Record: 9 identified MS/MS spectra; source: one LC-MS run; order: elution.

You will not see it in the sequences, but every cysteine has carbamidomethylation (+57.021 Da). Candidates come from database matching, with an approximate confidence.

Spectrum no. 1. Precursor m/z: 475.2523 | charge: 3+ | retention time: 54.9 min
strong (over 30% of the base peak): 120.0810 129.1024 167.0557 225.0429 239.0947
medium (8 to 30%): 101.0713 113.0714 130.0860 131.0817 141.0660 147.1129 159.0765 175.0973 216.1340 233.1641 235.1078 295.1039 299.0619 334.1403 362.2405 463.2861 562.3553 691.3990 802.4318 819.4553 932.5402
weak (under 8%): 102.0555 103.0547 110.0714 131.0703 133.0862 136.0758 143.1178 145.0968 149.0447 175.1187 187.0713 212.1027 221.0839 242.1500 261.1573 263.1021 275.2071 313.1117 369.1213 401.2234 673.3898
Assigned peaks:
ion	m/z
Q immonium	101.07
E immonium	102.06
F immonium	120.08
y1-H2O	129.10
y1-NH3	130.09
a2	131.08
b2-H2O	141.07
y1	147.11
b2	159.08
int(AD)	187.07
b3-H2O	212.10
int(SK)	216.13
int(FL-CO)	233.16
int(DF-CO)	235.11
int(LQ)	242.15
int(FL)	261.16
int(DF)	263.10
y2	275.21
int(ADF)	334.14
y3	362.24
y7-H2O++	401.22
y4	463.29
y5	562.36
y6-H2O	673.39
y6	691.40
y7-NH3	802.43
y7	819.46
y8	932.54
Likeliest peptide: GTADFLQEVTSKK - near certain, 99%
Error: -0.3 ppm
Share of listed intensity explained: 66%
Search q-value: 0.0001

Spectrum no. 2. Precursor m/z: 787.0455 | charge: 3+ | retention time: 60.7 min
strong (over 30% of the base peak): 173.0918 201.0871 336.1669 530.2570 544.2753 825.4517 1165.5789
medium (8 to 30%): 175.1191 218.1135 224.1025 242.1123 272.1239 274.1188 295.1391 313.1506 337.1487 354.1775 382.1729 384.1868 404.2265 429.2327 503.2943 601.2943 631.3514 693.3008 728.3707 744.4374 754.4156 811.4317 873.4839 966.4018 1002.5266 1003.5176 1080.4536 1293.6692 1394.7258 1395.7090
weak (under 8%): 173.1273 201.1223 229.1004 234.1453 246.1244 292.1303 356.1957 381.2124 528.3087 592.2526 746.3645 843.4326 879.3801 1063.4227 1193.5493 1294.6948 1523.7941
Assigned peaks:
ion	m/z
a2	173.09
y1	175.12
b2	201.09
b3	272.12
y4	404.23
y5	503.29
y6	631.35
y7	744.44
y14++	843.43
y8	873.48
y9	1002.53
y10	1165.58
y11	1293.67
y12	1394.73
Likeliest peptide: AEAESWYQTKYEELQVTAGR - near certain, 99%
Error: +0.8 ppm
Share of listed intensity explained: 38%
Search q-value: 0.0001
Protein match: Keratin, type II cytoskeletal 6A (KRT6A, P02538)
Residues: 350-369

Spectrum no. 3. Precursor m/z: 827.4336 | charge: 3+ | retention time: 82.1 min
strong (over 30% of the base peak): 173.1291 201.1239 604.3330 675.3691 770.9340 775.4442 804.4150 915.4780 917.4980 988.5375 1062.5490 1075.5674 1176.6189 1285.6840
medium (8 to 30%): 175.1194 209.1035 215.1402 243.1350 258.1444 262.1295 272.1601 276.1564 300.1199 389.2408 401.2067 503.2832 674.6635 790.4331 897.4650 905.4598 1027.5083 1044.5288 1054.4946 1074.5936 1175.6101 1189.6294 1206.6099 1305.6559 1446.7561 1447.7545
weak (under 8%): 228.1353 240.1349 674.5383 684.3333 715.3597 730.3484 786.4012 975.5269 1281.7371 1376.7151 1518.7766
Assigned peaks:
ion	m/z
a2	173.13
b2	201.12
int(LE-CO)	215.14
int(NI)	228.14
int(LE)	243.14
y2-H2O	258.14
b3	272.16
y2	276.16
y3	389.24
b4	401.21
y4	503.28
y5	604.33
y6	675.37
b7	715.36
y7-H2O	786.40
y7	804.42
b9-H2O	897.47
b9	915.48
y8	917.50
y9	988.54
b10-H2O	1044.53
b10	1062.55
y10	1075.57
y11	1176.62
y12	1305.66
Likeliest peptide: SLAEKEGLSFLETSALEATNIEK - near certain, 99%
Error: +3.9 ppm
Share of listed intensity explained: 63%
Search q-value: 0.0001
Protein match: Ras-related protein RABA2b (RABA2B, Q9LNW1)
Residues: 142-164

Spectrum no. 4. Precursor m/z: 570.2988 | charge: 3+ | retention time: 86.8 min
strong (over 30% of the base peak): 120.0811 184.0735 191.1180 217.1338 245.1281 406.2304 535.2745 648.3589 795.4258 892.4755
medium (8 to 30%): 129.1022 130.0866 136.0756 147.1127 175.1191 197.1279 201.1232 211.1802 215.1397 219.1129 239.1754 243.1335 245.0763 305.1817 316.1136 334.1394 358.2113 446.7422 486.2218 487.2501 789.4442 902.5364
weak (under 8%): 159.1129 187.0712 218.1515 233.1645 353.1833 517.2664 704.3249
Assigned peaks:
ion	m/z
F immonium	120.08
y1-H2O	129.10
y1-NH3	130.09
y1	147.11
int(AD)	187.07
a2	191.12
y2-NH3	201.12
int(EL-CO)	215.14
int(PF-CO)	217.13
y2	218.15
b2	219.11
int(EL)	243.13
int(DE)	245.08
int(PF)	245.13
y3	305.18
int(ADE)	316.11
int(FAD)	334.14
int(IPF)	358.21
y4	406.23
y8++	446.74
y5-H2O	517.27
y5	535.27
y6	648.36
b7	704.32
y7	795.43
y8	892.48
Likeliest peptide: AFADELGIPFLETSAK - near certain, 99%
Error: +1.5 ppm
Share of listed intensity explained: 80%
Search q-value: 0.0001

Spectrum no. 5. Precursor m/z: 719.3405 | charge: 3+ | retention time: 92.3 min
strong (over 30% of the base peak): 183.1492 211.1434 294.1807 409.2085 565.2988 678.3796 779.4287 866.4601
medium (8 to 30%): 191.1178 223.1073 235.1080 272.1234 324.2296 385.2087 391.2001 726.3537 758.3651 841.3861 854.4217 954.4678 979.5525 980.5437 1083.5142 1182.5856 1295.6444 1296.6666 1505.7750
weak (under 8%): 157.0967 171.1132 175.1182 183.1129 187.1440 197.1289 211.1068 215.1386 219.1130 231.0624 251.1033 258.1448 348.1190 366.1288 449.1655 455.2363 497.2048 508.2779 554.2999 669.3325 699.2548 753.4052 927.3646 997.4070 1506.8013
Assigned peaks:
ion	m/z
int(GV)	157.10
int(IG)	171.11
int(TI-CO)	187.14
a2	191.12
int(TI-H2O)	197.13
int(TI)	215.14
b2	219.11
int(SY-CO)	223.11
int(DD)	231.06
int(SY)	251.10
int(GVD)	272.12
y2	294.18
int(DSY-H2O)	348.12
int(DSY)	366.13
int(IGVD)	385.21
y3-H2O	391.20
y3	409.21
b4	449.17
y4	508.28
y5	565.30
y6	678.38
b6	699.25
y7	779.43
y15++	854.42
y8	866.46
b8	927.36
y9	979.55
Likeliest peptide: FADDSYLDSYISTIGVDFK - near certain, 99%
Error: -0.0 ppm
Share of listed intensity explained: 65%
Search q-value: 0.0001

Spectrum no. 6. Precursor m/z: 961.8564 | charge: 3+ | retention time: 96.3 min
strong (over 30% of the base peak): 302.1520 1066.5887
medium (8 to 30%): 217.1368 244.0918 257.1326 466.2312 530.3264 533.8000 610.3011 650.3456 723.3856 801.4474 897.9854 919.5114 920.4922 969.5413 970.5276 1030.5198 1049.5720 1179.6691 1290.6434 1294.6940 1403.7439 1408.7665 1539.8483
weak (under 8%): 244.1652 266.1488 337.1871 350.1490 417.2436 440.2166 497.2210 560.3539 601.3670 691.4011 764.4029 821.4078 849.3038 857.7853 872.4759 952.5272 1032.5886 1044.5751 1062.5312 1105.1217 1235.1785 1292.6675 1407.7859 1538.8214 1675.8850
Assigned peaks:
ion	m/z
int(DQ)	244.09
int(PPA)	266.15
b3	302.15
int(PPAA)	337.19
y4	417.24
int(DQPV)	440.22
int(PPAAE)	466.23
int(HMLD)	497.22
y5	530.33
y11++	533.80
int(PVILH)	560.35
y6	601.37
y8	801.45
y9	872.48
y10-NH3	952.53
y10	969.54
y20++	1049.57
y11	1066.59
y21-NH3++	1105.12
y12	1179.67
y24++	1235.18
y13	1294.69
y14	1407.79
y15	1538.82
y16	1675.89
Likeliest peptide: GIMLGADQPVILHMLDIPPAAEALNGVK - near certain, 99%
Error: +2.6 ppm
Share of listed intensity explained: 58%
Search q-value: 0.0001

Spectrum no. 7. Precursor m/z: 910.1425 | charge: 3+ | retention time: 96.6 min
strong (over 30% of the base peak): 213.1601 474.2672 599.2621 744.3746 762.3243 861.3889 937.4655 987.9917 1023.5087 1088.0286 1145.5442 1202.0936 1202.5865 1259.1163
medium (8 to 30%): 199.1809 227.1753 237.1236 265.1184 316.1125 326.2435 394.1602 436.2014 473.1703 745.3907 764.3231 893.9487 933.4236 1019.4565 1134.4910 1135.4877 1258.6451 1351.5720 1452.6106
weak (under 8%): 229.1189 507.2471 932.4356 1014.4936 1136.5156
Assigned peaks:
ion	m/z
int(LL-CO)	199.18
b2	213.16
int(LL)	227.18
int(LD)	229.12
int(DEA)	316.11
b3	326.24
y4	474.27
y13++	744.37
y16++	893.95
y17++	937.47
y18++	987.99
y19-H2O++	1014.49
y19++	1023.51
y20++	1088.03
y21++	1145.54
y22++	1202.09
y22++ iso1	1202.59
Likeliest peptide: VLLLDEATSALDAESERVVQDALDR - very likely, 90%
Error: +4.8 ppm
Share of listed intensity explained: 61%
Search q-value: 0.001

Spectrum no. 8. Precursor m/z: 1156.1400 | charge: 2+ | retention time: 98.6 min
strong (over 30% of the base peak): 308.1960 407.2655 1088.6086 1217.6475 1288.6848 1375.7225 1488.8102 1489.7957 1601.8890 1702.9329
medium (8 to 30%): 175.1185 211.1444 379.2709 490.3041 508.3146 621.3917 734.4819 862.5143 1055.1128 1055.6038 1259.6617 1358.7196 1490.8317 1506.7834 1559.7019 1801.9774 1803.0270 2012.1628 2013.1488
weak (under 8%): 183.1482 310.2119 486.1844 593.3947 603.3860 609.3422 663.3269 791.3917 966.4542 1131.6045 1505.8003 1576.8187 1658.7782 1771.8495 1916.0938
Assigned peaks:
ion	m/z
y1	175.12
int(PL-CO)	183.15
int(PL)	211.14
int(PPL)	308.20
int(PLV)	310.21
int(PPLV)	407.27
int(PPLVT)	508.31
b6	609.34
int(PPLVTL)	621.39
y7	862.51
y19++	1055.11
y9	1088.61
y10	1217.65
y11	1288.68
y12	1375.72
y13	1488.81
y14	1601.89
y15	1702.93
y18	2012.16
Likeliest peptide: MAPPLVTLLSAEPEIQYVALR - near certain, 99%
Error: -0.1 ppm
Share of listed intensity explained: 69%
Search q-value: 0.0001

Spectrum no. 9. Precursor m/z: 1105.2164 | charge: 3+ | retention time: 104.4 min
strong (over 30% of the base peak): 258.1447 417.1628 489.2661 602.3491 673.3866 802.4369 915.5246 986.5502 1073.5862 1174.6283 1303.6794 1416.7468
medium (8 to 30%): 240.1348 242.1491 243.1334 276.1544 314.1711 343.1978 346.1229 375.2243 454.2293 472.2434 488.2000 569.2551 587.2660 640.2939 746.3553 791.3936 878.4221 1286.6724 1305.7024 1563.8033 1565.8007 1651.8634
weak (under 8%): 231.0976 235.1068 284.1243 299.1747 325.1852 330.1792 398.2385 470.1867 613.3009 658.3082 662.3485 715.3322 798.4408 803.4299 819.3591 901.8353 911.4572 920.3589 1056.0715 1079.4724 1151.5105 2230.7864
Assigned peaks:
ion	m/z
int(TE)	231.10
int(YA)	235.11
b3	242.15
int(IE)	243.13
y2-H2O	258.14
y2	276.15
int(ALE)	314.17
b4-H2O	325.19
b4	343.20
int(TED)	346.12
y3	375.22
int(ALNV)	398.24
int(ATED)	417.16
b5-H2O	454.23
b5	472.24
y4	489.27
b6-H2O	569.26
b6	587.27
y5	602.35
b7-H2O	640.29
b7	658.31
y6	673.39
y7	802.44
y8	915.52
y9	986.55
y10	1073.59
y11	1174.63
y12	1303.68
y13	1416.75
y14	1563.80
Likeliest peptide: AVATEDAQSYAEKEGLSFIETSALEALNVEK - near certain, 99%
Error: +0.7 ppm
Share of listed intensity explained: 84%
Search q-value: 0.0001

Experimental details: Sample species: Arabidopsis thaliana. Recorded for this sample: strain: Col-0; material: roots; treatment: naphthyl acetic acid; dose: 5 µM; time: 3 days after treatment (17 days growth); medium: 0.3x Murashige and Skoog, 1% sucrose, liquid; extract: anti-GFP co-immunoprecipitation of crosslinked microsomes. The digesting enzyme was trypsin. The measurements were made on Q Exactive.